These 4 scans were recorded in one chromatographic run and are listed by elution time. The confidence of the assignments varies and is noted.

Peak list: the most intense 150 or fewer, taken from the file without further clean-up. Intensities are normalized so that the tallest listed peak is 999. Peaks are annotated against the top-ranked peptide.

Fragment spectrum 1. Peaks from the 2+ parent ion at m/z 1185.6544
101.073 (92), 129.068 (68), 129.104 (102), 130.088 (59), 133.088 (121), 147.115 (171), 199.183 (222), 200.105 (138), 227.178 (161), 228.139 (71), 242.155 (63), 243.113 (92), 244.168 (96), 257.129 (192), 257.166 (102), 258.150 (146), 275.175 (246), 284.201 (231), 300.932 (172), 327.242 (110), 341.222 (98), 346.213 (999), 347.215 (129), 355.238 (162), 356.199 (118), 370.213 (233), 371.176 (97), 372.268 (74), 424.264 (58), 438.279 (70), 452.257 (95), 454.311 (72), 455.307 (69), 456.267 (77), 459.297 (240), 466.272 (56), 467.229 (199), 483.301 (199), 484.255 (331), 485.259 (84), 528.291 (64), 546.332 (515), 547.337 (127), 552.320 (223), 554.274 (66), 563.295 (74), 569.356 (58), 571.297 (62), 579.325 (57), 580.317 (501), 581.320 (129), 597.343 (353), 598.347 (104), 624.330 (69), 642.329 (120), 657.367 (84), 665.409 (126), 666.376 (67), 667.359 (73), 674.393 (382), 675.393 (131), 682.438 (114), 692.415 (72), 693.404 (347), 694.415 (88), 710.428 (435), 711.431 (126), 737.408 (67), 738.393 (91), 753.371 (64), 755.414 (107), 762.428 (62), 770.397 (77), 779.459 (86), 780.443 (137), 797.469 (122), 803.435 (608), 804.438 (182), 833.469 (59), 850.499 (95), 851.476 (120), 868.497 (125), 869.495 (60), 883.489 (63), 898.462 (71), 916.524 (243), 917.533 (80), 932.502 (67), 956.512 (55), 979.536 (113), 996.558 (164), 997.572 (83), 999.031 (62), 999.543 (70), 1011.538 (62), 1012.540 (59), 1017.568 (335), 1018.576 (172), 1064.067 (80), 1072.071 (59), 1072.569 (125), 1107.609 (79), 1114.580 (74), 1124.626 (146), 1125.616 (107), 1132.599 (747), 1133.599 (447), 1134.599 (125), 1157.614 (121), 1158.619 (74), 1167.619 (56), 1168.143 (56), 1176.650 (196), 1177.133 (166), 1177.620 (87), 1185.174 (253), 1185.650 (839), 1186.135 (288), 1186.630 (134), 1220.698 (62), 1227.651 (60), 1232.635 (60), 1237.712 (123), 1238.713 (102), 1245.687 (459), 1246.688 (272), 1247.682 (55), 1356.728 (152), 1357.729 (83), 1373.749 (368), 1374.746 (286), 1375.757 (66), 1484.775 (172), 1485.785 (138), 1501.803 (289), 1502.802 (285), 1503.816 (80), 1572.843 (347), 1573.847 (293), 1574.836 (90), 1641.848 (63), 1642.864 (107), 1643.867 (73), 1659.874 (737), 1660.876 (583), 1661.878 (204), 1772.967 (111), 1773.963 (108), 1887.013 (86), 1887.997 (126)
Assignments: 101.07 (immonium Q) | 129.07 (GA internal) | 129.10 (y1-H2O) | 130.09 (y1-NH3) | 147.12 (y1) | 199.18 (a2) | 200.11 (AQ internal) | 227.18 (b2) | 228.14 (NL internal) | 242.16 (QI internal) | 243.11 (QN internal) | 257.13 (QQ internal) | 257.17 (y2-H2O) | 258.15 (y2-NH3) | 275.18 (y2) | 284.20 (b3) | 327.24 (a4) | 346.21 (y3) | 347.22 (y3+i) | 355.24 (b4) | 356.20 (QNL internal) | 370.21 (QQI internal) | 455.31 (a5) | 459.30 (y4) | 466.27 (b5-NH3) | 483.30 (b5) | 546.33 (y5) | 547.34 (y5+i) | 580.32 (b6-NH3) | 581.32 (b6-NH3+i) | 597.34 (b6) | 598.35 (b6+i) | 657.37 (y6-NH3) | 674.39 (y6) | 675.39 (y6+i) | 692.42 (b7-H2O) | 693.40 (b7-NH3) | 710.43 (b7) | 711.43 (b7+i) | 797.47 (b8) | 803.44 (y7) | 804.44 (y7+i) | 851.48 (b9-NH3) | 868.50 (b9) | 869.50 (b9+i) | 916.52 (y8) | 917.53 (y8+i) | 979.54 (b10-NH3) | 996.56 (b10) | 999.03 (y18-H2O^2) | 1017.57 (y9) | 1018.58 (y9+i) | 1072.07 (y20^2) | 1072.57 (y20^2+i) | 1114.58 (y10-H2O) | 1124.63 (b11) | 1132.60 (y10) | 1133.60 (y10+i) | 1134.60 (y10+2i) | 1176.65 (prec-NH3^2) | 1237.71 (b12) | 1238.71 (b12+i) | 1245.69 (y11) | 1246.69 (y11+i) | 1247.68 (y11+2i) | 1356.73 (y12-NH3) | 1357.73 (y12-NH3+i) | 1373.75 (y12) | 1374.75 (y12+i) | 1375.76 (y12+2i) | 1484.78 (y13-NH3) | 1485.79 (y13-NH3+i) | 1501.80 (y13) | 1502.80 (y13+i) | 1503.82 (y13+2i) | 1572.84 (y14) | 1573.85 (y14+i) | 1659.87 (y15) | 1660.88 (y15+i) | 1661.88 (y15+2i) | 1772.97 (y16) | 1773.96 (y16+i) | 1887.01 (y17)
Possible identities:
  LIGAQNLSAQQIDTLEQSIAQK with an M+1 precursor [99%]
Modified residues: none; Calculated monoisotopic mass: 2368.2598 Da; Intensity explained: 71%; Bonds covered: 20 of 21; From protein: Chromosome partition protein Smc (smc, A0AB35FXT8); Position in protein: 300-321; Order not fixed by the main ion series: none

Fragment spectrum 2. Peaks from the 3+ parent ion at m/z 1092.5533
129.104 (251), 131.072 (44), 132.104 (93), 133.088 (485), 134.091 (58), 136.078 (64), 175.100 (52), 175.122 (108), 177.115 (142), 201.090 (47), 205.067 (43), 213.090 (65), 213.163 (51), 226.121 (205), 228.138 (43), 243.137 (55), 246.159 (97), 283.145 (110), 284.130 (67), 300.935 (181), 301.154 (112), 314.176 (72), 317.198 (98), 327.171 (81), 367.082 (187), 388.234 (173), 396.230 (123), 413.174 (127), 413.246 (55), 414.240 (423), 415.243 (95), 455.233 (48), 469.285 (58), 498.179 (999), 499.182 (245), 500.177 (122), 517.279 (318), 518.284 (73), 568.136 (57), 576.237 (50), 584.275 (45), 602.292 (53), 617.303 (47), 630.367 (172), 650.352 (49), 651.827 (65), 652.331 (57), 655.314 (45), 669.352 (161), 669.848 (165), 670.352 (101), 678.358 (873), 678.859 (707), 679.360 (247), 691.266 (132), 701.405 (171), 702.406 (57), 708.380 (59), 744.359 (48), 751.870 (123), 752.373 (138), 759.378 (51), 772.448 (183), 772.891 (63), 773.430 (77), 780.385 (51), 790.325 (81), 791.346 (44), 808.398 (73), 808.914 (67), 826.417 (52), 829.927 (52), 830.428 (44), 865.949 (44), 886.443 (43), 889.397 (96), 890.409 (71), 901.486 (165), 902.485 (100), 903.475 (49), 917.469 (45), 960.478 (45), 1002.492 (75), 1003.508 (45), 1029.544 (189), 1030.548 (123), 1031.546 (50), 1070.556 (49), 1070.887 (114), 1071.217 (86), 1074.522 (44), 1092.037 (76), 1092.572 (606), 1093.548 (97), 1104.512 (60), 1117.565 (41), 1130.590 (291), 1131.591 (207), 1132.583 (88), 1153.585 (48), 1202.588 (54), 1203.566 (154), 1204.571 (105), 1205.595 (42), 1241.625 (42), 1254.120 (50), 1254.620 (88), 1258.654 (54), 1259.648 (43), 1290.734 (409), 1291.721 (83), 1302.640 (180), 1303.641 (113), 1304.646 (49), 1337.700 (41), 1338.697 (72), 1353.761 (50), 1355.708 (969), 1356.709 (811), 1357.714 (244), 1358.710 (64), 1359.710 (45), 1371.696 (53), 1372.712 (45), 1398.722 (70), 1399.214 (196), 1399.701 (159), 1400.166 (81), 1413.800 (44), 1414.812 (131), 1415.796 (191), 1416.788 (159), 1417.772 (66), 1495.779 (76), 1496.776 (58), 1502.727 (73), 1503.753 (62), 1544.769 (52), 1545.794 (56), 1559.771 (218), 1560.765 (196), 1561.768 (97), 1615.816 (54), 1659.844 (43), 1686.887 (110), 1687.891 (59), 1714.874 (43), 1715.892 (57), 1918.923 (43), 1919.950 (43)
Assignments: 136.08 (immonium Y) | 175.12 (y1) | 201.09 (AE internal) | 205.07 (GM(ox) internal) | 213.09 (PD internal) | 213.16 (VI internal) | 226.12 (PQ internal) | 228.14 (AVG internal) | 243.14 (IE internal) | 246.16 (y2) | 283.15 (b3-H2O) | 284.13 (b3-NH3) | 301.15 (b3) | 314.18 (DVV internal) | 317.20 (y3) | 327.17 (PQT internal) | 388.23 (y4) | 396.23 (b4-H2O) | 413.17 (PDAE internal) | 413.25 (VIEA internal) | 414.24 (b4) | 415.24 (b4+i) | 455.23 (PQTQ internal) | 517.28 (y5) | 518.28 (y5+i) | 576.24 (PDAEY internal) | 584.28 (PQTQE internal) | 602.29 (b11^2) | 630.37 (y6) | 651.83 (b12^2) | 652.33 (b12^2+i) | 655.31 (PQTQEA internal) | 669.35 (y13-H2O^2) | 669.85 (y13-NH3^2) | 670.35 (y13-NH3^2+i) | 678.36 (y13^2) | 678.86 (y13^2+i) | 679.36 (y13^2+2i) | 691.27 (PDAEYD internal) | 701.41 (y7) | 702.41 (y7+i) | 751.87 (y14^2) | 752.37 (y14^2+i) | 772.45 (y8) | 772.89 (b14^2) | 780.39 (y15^2) | 808.40 (b15^2) | 826.42 (b8) | 829.93 (y16^2) | 830.43 (y16^2+i) | 886.44 (b17^2) | 901.49 (y9) | 902.49 (y9+i) | 1029.54 (y10) | 1030.55 (y10+i) | 1031.55 (y10+2i) | 1070.56 (prec-CH4SO^3) | 1070.89 (prec-CH4SO^3+i) | 1071.22 (prec-CH4SO^3+2i) | 1104.51 (b10) | 1130.59 (y11) | 1131.59 (y11+i) | 1203.57 (b11) | 1204.57 (b11+i) | 1241.63 (y12-NH3) | 1258.65 (y12) | 1259.65 (y12+i) | 1302.64 (b12) | 1303.64 (b12+i) | 1304.65 (b12+2i) | 1337.70 (y13-H2O) | 1338.70 (y13-NH3) | 1355.71 (y13) | 1356.71 (y13+i) | 1357.71 (y13+2i) | 1358.71 (y13+3i) | 1502.73 (y14) | 1544.77 (b14) | 1559.77 (y15) | 1560.77 (y15+i) | 1561.77 (y15+2i) | 1615.82 (b15) | 1686.89 (a16) | 1687.89 (a16+i) | 1714.87 (b16) | 1715.89 (b16+i) | 1918.92 (b18)
Possible identities:
  GDKIPDAEYDVVIEAVGM(ox)PQTQEAAIEAAAR with an M+2 precursor [99%]
Modified residues: oxidation on M18; Calculated monoisotopic mass: 3272.5871 Da; Intensity explained: 62%; Bonds covered: 23 of 30; From protein: Zinc-dependent alcohol dehydrogenase family protein (KII88_01880, A0AB35FY11); Position in protein: 218-248; Order not fixed by the main ion series: G1-K3, P5-E8, Y9-D10, I13-E14

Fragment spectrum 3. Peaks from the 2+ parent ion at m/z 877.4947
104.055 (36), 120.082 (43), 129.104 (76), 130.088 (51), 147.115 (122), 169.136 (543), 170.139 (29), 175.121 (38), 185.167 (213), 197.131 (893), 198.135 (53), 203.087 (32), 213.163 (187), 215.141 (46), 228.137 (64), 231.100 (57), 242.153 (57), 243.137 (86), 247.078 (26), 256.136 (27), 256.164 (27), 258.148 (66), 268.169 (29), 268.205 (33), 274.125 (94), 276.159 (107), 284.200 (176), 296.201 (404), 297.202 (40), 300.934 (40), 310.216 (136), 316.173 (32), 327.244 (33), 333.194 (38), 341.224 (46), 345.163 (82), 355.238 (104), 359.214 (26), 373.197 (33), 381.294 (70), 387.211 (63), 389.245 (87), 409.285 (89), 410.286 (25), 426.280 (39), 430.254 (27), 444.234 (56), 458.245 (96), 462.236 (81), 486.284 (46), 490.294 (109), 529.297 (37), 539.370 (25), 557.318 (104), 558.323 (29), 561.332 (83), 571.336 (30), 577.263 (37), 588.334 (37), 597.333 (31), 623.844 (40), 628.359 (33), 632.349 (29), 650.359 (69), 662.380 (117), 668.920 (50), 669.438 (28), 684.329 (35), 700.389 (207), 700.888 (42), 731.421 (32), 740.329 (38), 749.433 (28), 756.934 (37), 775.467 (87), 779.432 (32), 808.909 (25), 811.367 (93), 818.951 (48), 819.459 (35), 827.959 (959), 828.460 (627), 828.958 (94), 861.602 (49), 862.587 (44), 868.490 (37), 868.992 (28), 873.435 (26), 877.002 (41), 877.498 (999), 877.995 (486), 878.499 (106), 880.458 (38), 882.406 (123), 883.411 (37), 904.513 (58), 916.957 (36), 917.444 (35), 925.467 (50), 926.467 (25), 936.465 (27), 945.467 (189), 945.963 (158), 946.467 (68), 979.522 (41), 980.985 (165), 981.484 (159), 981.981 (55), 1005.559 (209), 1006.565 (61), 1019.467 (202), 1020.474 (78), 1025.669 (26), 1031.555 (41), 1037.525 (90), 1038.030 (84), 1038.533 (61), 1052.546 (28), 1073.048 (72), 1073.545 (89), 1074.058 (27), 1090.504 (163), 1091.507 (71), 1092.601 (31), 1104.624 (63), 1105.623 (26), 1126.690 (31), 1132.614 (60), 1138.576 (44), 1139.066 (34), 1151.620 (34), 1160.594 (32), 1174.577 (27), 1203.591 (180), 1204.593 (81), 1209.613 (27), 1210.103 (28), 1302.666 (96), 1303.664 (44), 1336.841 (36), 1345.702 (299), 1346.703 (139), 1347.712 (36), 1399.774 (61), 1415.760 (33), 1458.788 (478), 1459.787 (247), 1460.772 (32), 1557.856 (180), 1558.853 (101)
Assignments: 129.10 (y1-H2O) | 130.09 (y1-NH3) | 147.12 (y1) | 169.14 (a2) | 170.14 (a2+i) | 185.17 (VI-CO internal) | 197.13 (b2) | 198.14 (b2+i) | 213.16 (VI internal) | 215.14 (LT internal) | 231.10 (TE internal) | 243.14 (EL internal) | 258.15 (y2-H2O) | 268.21 (a3) | 276.16 (y2) | 296.20 (b3) | 297.20 (b3+i) | 310.22 (PVI internal) | 381.29 (a4) | 389.25 (y3) | 409.29 (b4) | 410.29 (b4+i) | 490.29 (y4) | 561.33 (y5) | 632.35 (b7-H2O) | 650.36 (b7) | 662.38 (y6) | 731.42 (b8-H2O) | 749.43 (b8) | 775.47 (y7) | 779.43 (y15^2) | 818.95 (y16-H2O^2) | 819.46 (y16-H2O^2+i) | 827.96 (y16^2) | 828.46 (y16^2+i) | 828.96 (y16^2+2i) | 868.49 (prec-H2O^2) | 868.99 (prec-H2O^2+i) | 877.50 (prec^2) | 878.00 (prec^2+i) | 878.50 (prec^2+2i) | 904.51 (y8) | 979.52 (b10) | 1005.56 (y9) | 1006.57 (y9+i) | 1092.60 (b11) | 1104.62 (y10) | 1105.62 (y10+i) | 1345.70 (y13) | 1346.70 (y13+i) | 1347.71 (y13+2i) | 1458.79 (y14) | 1459.79 (y14+i) | 1557.86 (y15) | 1558.85 (y15+i)
Possible identities:
  VPVIDGS(-h2o)VTELTATLEK [45%]
  VPVID(-h2o)GSVTELTATLEK [45%]
Too few site-determining ions to place the modification firmly.

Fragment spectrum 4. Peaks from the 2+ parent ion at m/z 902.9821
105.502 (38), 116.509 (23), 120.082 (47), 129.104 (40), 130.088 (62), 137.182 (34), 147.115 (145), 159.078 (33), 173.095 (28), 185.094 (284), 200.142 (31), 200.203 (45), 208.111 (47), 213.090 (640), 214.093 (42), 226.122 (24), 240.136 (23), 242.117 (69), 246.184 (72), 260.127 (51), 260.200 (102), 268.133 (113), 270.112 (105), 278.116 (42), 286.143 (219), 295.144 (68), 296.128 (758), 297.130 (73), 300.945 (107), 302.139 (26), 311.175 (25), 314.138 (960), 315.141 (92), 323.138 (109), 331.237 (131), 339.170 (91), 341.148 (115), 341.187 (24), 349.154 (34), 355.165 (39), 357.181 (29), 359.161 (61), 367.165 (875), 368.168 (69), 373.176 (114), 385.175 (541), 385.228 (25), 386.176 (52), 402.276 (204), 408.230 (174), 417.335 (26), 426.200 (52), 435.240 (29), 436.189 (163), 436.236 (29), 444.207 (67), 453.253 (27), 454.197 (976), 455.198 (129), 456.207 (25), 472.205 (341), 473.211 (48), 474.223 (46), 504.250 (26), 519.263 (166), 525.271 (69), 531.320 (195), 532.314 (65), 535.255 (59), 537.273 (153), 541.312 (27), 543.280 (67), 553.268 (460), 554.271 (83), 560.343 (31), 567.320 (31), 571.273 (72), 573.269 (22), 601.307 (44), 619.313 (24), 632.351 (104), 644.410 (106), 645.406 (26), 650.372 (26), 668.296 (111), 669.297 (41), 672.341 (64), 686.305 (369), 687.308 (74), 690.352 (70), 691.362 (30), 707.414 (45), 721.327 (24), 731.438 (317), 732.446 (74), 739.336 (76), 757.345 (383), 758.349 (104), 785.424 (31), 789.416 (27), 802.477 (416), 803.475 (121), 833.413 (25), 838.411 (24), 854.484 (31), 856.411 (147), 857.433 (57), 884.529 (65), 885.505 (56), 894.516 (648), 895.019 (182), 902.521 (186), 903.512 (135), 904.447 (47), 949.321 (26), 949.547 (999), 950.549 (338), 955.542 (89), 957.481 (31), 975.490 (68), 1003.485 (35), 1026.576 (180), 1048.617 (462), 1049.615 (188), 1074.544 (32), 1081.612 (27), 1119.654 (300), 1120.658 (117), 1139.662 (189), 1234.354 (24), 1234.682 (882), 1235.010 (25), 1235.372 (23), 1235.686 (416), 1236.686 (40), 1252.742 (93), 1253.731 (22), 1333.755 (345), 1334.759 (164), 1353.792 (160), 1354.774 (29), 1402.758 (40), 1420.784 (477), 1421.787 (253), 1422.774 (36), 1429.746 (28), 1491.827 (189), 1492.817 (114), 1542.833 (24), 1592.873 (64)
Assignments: 120.08 (immonium F) | 129.10 (y1-H2O) | 130.09 (y1-NH3) | 147.12 (y1) | 159.08 (AS internal) | 173.10 (AT internal) | 185.09 (a2) | 213.09 (b2) | 214.09 (b2+i) | 242.12 (TAS-H2O internal) | 260.13 (TAS internal) | 260.20 (y2) | 286.14 (a3) | 296.13 (b3-H2O) | 297.13 (b3-H2O+i) | 302.14 (SVD internal) | 314.14 (b3) | 315.14 (b3+i) | 331.24 (y3) | 357.18 (a4) | 367.17 (b4-H2O) | 368.17 (b4-H2O+i) | 373.18 (ASVD internal) | 385.18 (b4) | 386.18 (b4+i) | 402.28 (y4) | 454.20 (b5-H2O) | 455.20 (b5-H2O+i) | 472.21 (b5) | 473.21 (b5+i) | 531.32 (y5) | 543.28 (a6) | 553.27 (b6-H2O) | 554.27 (b6-H2O+i) | 571.27 (b6) | 644.41 (y6) | 668.30 (b7-H2O) | 669.30 (b7-H2O+i) | 686.31 (b7) | 687.31 (b7+i) | 731.44 (y7) | 732.45 (y7+i) | 739.34 (b8-H2O) | 757.35 (b8) | 758.35 (b8+i) | 802.48 (y8) | 803.48 (y8+i) | 838.41 (b9-H2O) | 856.41 (b9) | 949.55 (y9) | 950.55 (y9+i) | 975.49 (a10) | 1003.49 (b10) | 1048.62 (y10) | 1049.62 (y10+i) | 1119.65 (y11) | 1120.66 (y11+i) | 1234.68 (y12) | 1235.69 (y12+i) | 1236.69 (y12+2i) | 1333.76 (y13) | 1334.76 (y13+i) | 1420.78 (y14) | 1421.79 (y14+i) | 1491.83 (y15) | 1592.87 (y16)
Possible identities:
  (+26)-DATASVDAVFASIEAALK [90%]
Modified residues: an acetaldehyde adduct on the N-terminus; Calculated monoisotopic mass: 1803.9254 Da; Intensity explained: 73%; Bonds covered: 16 of 17; From protein: DNA-binding protein HU (KII88_07705, A0AB35G0M5); Position in protein: 21-38; Order not fixed by the main ion series: D1-A2

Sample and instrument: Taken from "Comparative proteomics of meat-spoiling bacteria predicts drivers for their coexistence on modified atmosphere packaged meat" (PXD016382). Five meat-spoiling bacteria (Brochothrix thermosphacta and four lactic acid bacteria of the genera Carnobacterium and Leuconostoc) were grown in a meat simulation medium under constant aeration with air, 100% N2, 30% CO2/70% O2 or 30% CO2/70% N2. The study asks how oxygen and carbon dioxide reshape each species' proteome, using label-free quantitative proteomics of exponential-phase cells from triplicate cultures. Experimental condition: material: bacterial cells; medium: meat simulation medium; time: exponential growth phase. Digestion enzyme: trypsin. Instrument and fragmentation method: Q Exactive HF-X, HCD.